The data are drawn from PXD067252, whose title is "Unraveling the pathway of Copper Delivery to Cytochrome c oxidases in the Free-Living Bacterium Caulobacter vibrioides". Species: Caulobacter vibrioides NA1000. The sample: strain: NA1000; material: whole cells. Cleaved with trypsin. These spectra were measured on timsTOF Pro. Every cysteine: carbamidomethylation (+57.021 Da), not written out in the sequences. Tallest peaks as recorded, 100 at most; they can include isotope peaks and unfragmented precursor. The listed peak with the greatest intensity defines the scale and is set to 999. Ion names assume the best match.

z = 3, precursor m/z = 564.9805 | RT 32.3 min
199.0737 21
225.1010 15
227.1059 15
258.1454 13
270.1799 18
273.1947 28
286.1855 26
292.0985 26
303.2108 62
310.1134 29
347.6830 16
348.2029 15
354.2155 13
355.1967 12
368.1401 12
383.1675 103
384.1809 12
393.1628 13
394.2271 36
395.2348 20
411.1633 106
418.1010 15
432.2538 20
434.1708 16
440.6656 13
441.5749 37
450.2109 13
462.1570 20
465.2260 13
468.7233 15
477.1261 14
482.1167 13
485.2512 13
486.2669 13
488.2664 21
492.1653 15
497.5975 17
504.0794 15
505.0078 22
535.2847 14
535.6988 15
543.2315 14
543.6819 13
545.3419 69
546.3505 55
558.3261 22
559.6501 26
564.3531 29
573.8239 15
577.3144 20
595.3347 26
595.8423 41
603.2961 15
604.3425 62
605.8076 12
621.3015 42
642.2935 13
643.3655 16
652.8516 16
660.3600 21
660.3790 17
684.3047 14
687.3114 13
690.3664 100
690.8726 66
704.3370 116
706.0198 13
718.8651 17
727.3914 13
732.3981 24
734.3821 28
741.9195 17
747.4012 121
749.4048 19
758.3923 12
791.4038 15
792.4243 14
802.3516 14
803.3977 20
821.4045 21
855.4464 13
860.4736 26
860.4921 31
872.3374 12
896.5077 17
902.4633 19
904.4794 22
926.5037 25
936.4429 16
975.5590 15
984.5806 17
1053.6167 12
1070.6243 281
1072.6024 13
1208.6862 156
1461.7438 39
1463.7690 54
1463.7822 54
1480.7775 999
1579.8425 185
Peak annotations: 303.2108 (y(2)); 432.2538 (y(3)); 545.3419 (y(4)); 660.3600 (y(5)); 747.4012 (y(6)); 860.4921 (y(7)); 1070.6243 (y(9)); 604.3425 (y(10)++); 690.3664 (y(12)++); 1480.7775 (y(13)); 1579.8425 (y(14)); 286.1855 (y(2)-NH3); 595.3347 (y(10)-H2O++); 652.8516 (y(11)-H2O++); 1463.7690 (y(13)-NH3); 258.1454 (int(EK)); 310.1134 (int(GDH)); 348.2029 (int(HPL)); 411.1633 (int(TGDH)); 690.8726 (y(12)++ M+1)
Suggested sequence: LVTGDHPLLSDLEKR
Reliability: near certain
Alternative assignments: -
Elemental formula: C74H125N21O24; Monoisotopic mass: 1691.9206 Da; Precursor mass error: -0.6 ppm; Matched intensity: 55%; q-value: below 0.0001; Source protein: Putative 8-amino-7-oxononanoate synthase (bioF, B8GVE2); Protein positions: 79-93